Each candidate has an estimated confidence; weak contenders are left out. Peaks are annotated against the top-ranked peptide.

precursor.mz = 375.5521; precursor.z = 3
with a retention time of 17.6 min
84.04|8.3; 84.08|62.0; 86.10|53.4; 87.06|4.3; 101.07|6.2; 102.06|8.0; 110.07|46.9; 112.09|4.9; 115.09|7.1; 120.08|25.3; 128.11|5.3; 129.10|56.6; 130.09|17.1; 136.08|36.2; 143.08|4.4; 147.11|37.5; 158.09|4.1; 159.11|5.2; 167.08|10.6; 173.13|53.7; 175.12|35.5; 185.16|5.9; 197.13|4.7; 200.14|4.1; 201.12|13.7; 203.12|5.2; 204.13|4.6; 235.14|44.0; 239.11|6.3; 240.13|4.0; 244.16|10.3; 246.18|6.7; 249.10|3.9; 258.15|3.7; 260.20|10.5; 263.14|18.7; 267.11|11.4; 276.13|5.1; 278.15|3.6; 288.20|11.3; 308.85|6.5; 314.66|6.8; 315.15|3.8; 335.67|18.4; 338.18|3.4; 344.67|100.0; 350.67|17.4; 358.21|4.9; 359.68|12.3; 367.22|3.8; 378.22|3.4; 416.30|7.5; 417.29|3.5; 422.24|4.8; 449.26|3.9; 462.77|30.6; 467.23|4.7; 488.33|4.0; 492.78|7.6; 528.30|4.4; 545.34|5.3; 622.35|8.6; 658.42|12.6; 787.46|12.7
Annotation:
175.12 y1+
288.20 y2+
416.30 y3+
545.34 y4+
658.42 y5+
787.46 y6+
462.77 y7++
308.85 y7+++
201.12 b2+
338.18 b3+
467.23 b4+
158.09 y1-NH3+
200.14 y3-NH3++
173.13 a2+
84.04 immonium E-H2O
84.08 immonium K-NH3
86.10 immonium L/I
102.06 immonium E
110.07 immonium H
112.09 immonium R-NH3
Interpretation: SIHELEKIR
Confidence in the match: 0.99
Also possible: n/a
Calculated monoisotopic mass: 1123.6350 Da
Error: -0.4 ppm
Explained intensity: 40%
Cleavages seen: 7 of 8
Stretches of unproven order: S1-I2

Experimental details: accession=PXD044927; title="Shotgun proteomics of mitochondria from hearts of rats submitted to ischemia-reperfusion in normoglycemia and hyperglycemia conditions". Organism(s): Rattus norvegicus. Recorded for this sample: material: cardiac mitochondria; treatment: ex vivo ischemia-reperfusion; medium: hyperglycemic Krebs-Henseleit buffer. The sample was digested using trypsin. These spectra were measured on Q Exactive HF.